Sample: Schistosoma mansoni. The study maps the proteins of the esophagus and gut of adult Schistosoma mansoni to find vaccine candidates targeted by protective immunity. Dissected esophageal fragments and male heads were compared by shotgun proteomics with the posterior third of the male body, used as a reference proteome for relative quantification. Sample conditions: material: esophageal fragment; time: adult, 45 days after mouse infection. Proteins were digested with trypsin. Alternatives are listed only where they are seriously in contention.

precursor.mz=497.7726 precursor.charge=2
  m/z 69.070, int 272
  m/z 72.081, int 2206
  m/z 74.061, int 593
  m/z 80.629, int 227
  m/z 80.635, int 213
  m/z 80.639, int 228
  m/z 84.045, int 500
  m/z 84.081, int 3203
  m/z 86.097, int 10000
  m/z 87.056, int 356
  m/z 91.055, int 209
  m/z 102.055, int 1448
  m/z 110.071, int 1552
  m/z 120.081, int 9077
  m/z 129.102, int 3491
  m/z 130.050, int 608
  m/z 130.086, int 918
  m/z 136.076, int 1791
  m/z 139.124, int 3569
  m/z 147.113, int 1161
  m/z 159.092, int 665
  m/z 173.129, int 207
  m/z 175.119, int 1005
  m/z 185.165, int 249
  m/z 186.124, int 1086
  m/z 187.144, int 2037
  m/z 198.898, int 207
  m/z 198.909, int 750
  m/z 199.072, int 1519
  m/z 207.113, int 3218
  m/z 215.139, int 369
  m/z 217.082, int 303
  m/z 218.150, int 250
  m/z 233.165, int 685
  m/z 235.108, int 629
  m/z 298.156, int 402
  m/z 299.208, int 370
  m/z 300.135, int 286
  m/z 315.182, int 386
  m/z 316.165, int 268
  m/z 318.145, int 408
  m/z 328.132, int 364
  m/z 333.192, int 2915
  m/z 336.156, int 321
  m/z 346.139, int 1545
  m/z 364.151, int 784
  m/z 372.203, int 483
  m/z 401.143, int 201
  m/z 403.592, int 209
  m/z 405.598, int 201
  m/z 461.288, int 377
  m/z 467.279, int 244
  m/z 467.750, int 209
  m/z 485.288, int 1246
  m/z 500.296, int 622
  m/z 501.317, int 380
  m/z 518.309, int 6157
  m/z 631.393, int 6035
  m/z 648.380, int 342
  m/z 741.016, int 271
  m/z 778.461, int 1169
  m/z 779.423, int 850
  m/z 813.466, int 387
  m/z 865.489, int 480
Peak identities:
y(1) 147.113
y(2) 333.192
y(3) 461.288
y(4) 518.309
y(5) 631.393
y(6) 778.461
y(7) 865.489
b(1) 130.050
b(2) 217.082
b(3) 364.151
y(1)-H2O 129.102
y(1)-NH3 130.086
y(2)-H2O 315.182
y(2)-NH3 316.165
y(4)-H2O 500.296
b(2)-H2O 199.072
b(3)-H2O 346.139
a(1) 102.055
a(3) 336.156
internal GK 186.124
internal SF-CO 207.113
internal SF 235.108
internal LGK 299.208
internal GKW 372.203
internal LGKW 485.288
immonium K-NH3 84.081
immonium L/I 86.097
immonium F 120.081
immonium W 159.092
Best hit: [Acetyl]-SSFLGKWK (99%)
PTMs: acetylation on the N-terminus; Elemental formula: C48H71N11O12; Calculated monoisotopic mass: 993.5284 Da; Matched intensity: 73%; Cleavages seen: 7 of 7; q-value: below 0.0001; Protein match: 14 kDa fatty acid-binding protein (P29498); Location: 2-9; Protein's organism: Schistosoma mansoni